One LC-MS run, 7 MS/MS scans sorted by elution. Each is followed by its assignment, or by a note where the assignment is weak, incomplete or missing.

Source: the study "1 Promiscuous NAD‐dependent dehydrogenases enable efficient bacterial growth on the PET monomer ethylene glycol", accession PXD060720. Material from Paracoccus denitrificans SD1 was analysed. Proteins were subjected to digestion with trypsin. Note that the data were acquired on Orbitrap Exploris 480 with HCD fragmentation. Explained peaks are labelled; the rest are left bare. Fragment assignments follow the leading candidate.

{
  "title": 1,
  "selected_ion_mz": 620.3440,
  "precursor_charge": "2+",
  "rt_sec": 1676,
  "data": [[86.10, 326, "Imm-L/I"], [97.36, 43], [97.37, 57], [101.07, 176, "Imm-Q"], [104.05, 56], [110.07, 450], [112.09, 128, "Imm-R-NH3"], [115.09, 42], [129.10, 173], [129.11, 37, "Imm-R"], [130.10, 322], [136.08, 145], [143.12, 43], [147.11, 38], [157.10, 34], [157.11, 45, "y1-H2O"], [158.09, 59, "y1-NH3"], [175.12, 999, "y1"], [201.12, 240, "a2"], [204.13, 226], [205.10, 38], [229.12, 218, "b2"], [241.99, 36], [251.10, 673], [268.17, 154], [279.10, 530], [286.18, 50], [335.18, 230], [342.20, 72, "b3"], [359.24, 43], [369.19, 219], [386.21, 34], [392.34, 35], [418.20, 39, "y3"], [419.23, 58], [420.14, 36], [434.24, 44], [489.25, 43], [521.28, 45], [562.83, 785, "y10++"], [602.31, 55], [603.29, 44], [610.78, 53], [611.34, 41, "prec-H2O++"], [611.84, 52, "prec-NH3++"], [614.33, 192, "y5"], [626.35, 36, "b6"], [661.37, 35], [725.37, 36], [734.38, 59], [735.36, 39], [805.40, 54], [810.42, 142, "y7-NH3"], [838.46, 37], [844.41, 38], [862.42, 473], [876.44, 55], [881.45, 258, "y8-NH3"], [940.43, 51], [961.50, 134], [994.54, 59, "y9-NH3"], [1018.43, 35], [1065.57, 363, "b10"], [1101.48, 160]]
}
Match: DLLAGRPVQDR
Match confidence: 0.80

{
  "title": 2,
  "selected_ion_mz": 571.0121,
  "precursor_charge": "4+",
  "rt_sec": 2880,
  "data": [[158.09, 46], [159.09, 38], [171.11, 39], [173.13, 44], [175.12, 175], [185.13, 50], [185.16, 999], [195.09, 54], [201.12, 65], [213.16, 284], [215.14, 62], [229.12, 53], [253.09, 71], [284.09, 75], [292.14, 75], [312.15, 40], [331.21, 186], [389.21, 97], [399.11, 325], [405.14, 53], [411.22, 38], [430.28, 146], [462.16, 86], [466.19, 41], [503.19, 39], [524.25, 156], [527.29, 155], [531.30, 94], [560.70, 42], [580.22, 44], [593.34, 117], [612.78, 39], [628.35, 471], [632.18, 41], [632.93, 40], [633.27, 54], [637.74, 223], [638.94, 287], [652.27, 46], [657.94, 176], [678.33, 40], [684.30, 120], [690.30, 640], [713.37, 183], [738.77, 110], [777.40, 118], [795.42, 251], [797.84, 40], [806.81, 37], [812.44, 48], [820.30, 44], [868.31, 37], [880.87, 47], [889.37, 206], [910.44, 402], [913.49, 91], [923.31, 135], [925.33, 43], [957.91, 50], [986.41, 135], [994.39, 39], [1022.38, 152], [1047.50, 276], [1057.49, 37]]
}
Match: unidentified

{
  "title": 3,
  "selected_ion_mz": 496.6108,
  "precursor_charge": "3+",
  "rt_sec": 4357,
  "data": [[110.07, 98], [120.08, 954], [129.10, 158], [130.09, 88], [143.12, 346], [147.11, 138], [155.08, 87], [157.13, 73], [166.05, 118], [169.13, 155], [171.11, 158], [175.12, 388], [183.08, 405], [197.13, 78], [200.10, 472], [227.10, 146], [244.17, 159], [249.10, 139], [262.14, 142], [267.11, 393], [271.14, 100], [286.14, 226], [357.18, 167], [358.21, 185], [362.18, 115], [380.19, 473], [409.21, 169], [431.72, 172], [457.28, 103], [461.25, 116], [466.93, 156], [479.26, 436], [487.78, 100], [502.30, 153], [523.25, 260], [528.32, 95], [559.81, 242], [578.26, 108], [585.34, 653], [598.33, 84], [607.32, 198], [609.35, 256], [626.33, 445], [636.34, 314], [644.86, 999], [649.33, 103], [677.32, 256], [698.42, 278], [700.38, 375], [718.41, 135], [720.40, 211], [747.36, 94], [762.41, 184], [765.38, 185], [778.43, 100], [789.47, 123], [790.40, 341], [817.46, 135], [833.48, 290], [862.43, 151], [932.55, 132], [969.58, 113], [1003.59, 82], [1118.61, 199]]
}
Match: no reliable match
A peptide near this m/z would explain some peaks: EHIVFPEINFDK, 3+, precursor 496.59. Ions: y1 147.11, y2 262.14, b2 267.11, b3 380.19, y3 409.21, b4 479.26, y4 523.25, b5 626.33, y5 636.34, y6 765.38, y7 862.43

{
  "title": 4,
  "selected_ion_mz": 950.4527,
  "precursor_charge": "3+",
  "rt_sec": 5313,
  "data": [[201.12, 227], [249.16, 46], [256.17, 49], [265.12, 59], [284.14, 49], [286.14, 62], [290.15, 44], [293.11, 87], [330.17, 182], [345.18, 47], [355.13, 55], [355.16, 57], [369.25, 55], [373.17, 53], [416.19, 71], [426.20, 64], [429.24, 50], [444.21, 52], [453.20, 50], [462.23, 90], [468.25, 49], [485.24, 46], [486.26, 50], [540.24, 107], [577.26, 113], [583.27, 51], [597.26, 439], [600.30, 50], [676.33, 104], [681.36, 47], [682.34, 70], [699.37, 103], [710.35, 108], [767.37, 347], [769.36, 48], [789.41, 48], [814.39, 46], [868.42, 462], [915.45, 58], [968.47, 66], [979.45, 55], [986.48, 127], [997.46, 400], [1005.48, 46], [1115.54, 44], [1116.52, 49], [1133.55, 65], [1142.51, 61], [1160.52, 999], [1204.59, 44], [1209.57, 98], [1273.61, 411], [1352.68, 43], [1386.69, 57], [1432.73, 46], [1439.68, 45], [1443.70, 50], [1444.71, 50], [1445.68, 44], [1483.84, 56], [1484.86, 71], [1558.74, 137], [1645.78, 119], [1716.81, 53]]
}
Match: no peptide assigned

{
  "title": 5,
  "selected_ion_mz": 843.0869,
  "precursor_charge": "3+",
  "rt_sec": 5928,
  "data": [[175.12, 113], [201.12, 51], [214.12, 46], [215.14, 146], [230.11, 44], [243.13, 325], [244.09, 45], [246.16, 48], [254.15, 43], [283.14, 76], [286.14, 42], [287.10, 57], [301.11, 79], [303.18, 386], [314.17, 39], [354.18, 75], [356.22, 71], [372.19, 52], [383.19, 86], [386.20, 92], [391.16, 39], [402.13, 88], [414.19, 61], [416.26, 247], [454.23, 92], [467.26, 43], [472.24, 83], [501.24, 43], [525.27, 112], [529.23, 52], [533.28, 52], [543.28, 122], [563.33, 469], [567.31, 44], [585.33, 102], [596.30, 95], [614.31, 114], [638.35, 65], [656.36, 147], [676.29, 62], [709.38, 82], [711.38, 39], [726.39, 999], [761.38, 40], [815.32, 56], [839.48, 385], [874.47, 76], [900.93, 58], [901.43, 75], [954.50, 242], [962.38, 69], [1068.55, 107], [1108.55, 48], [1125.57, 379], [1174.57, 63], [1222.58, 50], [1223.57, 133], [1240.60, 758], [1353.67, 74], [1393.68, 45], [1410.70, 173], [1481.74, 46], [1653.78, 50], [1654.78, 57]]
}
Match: no peptide assigned

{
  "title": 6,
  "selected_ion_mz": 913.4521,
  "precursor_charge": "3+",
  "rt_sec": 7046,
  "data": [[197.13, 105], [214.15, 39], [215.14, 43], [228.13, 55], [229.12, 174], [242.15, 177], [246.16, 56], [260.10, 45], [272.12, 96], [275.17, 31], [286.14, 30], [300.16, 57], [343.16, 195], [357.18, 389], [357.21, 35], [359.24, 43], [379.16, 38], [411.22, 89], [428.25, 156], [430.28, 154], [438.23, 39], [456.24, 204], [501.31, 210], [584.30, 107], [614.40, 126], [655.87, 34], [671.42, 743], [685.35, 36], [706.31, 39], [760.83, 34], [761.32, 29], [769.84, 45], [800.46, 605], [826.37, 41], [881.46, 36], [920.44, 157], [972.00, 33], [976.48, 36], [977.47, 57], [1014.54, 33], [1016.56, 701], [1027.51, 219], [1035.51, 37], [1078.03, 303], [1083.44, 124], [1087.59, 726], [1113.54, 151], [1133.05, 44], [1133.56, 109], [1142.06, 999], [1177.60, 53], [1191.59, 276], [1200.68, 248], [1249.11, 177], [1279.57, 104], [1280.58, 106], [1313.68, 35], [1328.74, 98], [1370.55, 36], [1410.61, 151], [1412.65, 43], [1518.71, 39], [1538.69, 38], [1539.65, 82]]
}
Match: unassigned

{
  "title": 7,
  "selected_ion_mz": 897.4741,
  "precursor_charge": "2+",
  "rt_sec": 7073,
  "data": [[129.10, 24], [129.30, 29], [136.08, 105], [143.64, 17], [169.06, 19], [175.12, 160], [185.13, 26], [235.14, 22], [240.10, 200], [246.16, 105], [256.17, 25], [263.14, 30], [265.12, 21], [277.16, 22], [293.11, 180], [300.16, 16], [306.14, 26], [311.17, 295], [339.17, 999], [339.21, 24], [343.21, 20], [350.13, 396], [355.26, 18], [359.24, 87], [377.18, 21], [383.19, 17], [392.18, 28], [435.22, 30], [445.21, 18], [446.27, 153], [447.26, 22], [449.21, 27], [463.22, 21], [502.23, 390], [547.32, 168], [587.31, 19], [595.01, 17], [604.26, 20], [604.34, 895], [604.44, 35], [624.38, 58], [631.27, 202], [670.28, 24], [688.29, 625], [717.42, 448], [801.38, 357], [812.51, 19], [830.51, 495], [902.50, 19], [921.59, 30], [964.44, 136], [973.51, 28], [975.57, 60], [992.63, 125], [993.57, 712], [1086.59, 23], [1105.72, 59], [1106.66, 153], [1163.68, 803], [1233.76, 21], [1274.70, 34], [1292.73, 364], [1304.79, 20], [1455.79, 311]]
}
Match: none found